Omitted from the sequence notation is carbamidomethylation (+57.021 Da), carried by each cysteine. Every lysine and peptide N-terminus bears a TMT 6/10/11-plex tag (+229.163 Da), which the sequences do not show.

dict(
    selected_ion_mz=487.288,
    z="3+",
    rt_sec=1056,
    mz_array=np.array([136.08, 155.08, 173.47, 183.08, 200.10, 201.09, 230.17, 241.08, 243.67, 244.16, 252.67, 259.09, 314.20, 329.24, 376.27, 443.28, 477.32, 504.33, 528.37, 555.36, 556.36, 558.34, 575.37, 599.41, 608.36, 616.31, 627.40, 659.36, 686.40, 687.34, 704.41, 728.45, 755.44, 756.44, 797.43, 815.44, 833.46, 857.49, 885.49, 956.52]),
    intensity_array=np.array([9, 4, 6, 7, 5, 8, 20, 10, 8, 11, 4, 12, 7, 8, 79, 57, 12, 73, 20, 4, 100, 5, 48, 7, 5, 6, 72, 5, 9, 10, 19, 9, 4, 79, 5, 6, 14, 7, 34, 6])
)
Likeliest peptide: VNLAEEAQK [99%]
Modifications: only the fixed ones | Molecular formula: C58[13C]8H112N14[15N]2O20 | Explained intensity: 90% | Backbone bonds with an ion: 8 of 8 | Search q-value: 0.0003 | Taxon: Chaetomium thermophilum | Precursor neutral mass: 1458.842 Da | Residues whose order the peaks leave open: none
Matched peaks: 376.27 y1, 504.33 y2, 252.67 y2 2+, 575.37 y3, 704.41 y4, 833.46 y5, 329.24 b1, 443.28 b2, 556.36 b3, 627.40 b4, 756.44 b5, 885.49 b6, 956.52 b7, 244.16 y2-NH3 2+, 558.34 y3-NH3, 686.40 y4-H2O, 815.44 y5-H2O, 528.37 a3, 599.41 a4, 728.45 a5, 857.49 a6, 183.08 internal-AE-H2O, 200.10 internal-AQ, 201.09 internal-AE, 241.08 internal-EE-H2O, 259.09 internal-EE, 230.17 cleaved tag

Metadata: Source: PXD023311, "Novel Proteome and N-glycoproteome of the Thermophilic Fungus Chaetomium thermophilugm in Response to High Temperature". In terms of species, the sample is from Thermochaetoides thermophila. Conditions of this sample: strain: CGMCC 3.17990; material: mycelium; medium: CCM medium; time: 3 days growth; temperature: 30, 50 and 55 °C mixed in one TMT set; fraction: 12. Digestion enzyme: trypsin. Peptides were fragmented with HCD and the spectra were recorded on Q Exactive Plus.